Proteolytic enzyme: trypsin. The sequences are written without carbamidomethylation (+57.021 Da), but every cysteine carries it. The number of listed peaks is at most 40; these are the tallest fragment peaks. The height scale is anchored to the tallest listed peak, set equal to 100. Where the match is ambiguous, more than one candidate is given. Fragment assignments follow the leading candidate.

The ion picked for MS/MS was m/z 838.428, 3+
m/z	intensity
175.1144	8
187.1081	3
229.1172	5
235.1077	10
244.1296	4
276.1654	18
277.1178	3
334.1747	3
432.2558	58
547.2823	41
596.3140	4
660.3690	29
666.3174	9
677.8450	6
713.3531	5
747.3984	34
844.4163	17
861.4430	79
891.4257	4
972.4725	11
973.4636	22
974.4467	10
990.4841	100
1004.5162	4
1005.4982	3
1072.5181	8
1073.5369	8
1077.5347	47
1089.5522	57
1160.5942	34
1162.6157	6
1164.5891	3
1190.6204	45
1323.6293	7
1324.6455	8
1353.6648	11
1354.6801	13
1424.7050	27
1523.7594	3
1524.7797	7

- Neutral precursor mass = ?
  A neutral mass of 2512.262 Da follows from (m/z − 1.00728) × 3.

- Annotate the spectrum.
  276.1654  y2+
432.2558  y4+
547.2823  y5+
660.3690  y6+
747.3984  y7+
861.4430  y8+
990.4841  y9+
1089.5522  y10+
1160.5942  y11+
1323.6293  y12+
187.1081  b2+
244.1296  b3+
666.3174  b7+
1077.5347  b12+
1190.6204  b13+
1353.6648  b14+
1424.7050  b15+
1523.7594  b16+
972.4725  y9-H2O+
973.4636  y9-NH3+
1072.5181  y10-NH3+
844.4163  b9-H2O+
1162.6157  a13+
229.1172  internal-VE
235.1077  internal-YA
334.1747  internal-GIY

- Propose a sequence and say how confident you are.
  SVGVGEHPVTGGIYAVENSIDGVTR - secure

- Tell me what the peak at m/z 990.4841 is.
  The ion y9+ accounts for m/z 990.4841: the last 9 residues (ENSIDGVTR), charge 1+.

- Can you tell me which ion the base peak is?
  It is y9+ at m/z 990.4841: the last 9 residues (ENSIDGVTR), charge 1+.